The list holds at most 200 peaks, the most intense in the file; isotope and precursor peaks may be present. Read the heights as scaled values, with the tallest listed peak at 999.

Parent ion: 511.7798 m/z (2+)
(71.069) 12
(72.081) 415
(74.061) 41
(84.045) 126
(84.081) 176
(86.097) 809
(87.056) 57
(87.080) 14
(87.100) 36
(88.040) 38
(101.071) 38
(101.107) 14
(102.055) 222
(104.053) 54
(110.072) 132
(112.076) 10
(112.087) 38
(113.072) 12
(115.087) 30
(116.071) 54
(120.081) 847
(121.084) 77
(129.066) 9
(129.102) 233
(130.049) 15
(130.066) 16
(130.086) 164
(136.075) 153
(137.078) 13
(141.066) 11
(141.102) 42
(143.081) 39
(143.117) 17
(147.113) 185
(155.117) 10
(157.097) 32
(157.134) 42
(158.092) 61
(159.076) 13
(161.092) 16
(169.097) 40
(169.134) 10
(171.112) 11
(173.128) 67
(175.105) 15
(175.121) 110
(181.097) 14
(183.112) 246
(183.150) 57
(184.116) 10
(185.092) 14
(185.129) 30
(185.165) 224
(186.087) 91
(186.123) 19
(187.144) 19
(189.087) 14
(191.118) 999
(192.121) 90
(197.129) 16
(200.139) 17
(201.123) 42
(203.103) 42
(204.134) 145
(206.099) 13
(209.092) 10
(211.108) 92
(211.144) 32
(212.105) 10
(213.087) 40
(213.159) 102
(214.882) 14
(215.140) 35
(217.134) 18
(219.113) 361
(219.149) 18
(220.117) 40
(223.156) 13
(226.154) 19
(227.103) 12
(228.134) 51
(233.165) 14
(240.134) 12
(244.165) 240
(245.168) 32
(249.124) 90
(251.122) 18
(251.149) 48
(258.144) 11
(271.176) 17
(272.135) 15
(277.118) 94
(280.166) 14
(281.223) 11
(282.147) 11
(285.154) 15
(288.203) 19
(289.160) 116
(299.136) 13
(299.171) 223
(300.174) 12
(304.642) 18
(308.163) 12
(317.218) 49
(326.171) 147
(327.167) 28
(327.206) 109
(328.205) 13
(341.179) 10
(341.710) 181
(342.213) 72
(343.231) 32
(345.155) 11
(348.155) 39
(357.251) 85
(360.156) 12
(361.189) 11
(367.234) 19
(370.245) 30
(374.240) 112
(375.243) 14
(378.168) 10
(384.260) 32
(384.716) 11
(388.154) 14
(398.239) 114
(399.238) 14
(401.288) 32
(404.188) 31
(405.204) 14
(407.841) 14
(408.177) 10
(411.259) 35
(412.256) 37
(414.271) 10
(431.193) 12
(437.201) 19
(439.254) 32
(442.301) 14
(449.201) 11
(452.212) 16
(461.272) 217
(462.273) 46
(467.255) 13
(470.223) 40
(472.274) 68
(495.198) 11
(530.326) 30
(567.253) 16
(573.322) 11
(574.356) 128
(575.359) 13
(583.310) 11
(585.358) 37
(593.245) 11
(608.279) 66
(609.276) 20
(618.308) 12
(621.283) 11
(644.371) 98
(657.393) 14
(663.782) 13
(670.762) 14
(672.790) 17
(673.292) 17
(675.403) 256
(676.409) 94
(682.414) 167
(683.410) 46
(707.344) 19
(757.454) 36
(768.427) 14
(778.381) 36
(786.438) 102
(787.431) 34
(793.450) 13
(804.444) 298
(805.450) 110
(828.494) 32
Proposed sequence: AFETLSGLGK (secure)
Mods: none; Formula: C46H75N11O15; Monoisotopic mass: 1021.5444 Da; Precursor mass error: +0.6 ppm; Explained intensity: 56%; Protein: Glycerate kinase (100124224, A0A7M7GDC9); Location: 407-416; Species: Nasonia vitripennis; Precursor neutral mass: 1021.545 Da; Residues the ladder does not order: A1-F2
Marked peaks: 147.113 = y1+; 204.134 = y2+; 317.218 = y3+; 374.240 = y4+; 461.272 = y5+; 574.356 = y6+; 675.403 = y7+; 804.444 = y8+; 219.113 = b2+; 348.155 = b3+; 449.201 = b4+; 129.102 = y1-H2O+; 130.086 = y1-NH3+; 186.123 = y2-H2O+; 657.393 = y7-H2O+; 786.438 = y8-H2O+; 467.255 = y9-H2O++; 431.193 = b4-H2O+; 191.118 = a2+; 143.117 = internal-GL-CO; 171.112 = internal-GL; 173.128 = internal-LS-CO; 183.112 = internal-LS-H2O; 187.144 = internal-TL-CO; 197.129 = internal-TL-H2O; 201.123 = internal-LS; 215.140 = internal-TL; 228.134 = internal-GLG; 240.134 = internal-LSG-H2O; 249.124 = internal-FE-CO; 258.144 = internal-LSG; 277.118 = internal-FE; 360.156 = internal-FET-H2O; 378.168 = internal-FET; 74.061 = Imm-T; 84.045 = Imm-E-H2O; 84.081 = Imm-K-NH3; 86.097 = Imm-L/I; 101.107 = Imm-K; 102.055 = Imm-E; 120.081 = Imm-F; 87.100 = Imm-L/I isotope; 121.084 = Imm-F isotope; 184.116 = internal-LS-H2O isotope; 192.121 = a2+ isotope; 220.117 = b2+ isotope; 375.243 = y4+ isotope; 462.273 = y5+ isotope; 575.359 = y6+ isotope; 676.409 = y7+ isotope; 805.450 = y8+ isotope
Probable second peptide in the scan: LHQNDVAINELIR (3+, m/z 512.28): 175.121 = y1+; 251.149 = b2+; 288.203 = y2+; 401.288 = y3+; 530.326 = y4+; 608.279 = b5+; 644.371 = y5+; 707.344 = b6+; 757.454 = y6+; 778.381 = b7+; 828.494 = y7+

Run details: The sample under study is from Nasonia vitripennis. The enzyme used for digestion was trypsin. For these measurements the instrument was Q Exactive HF.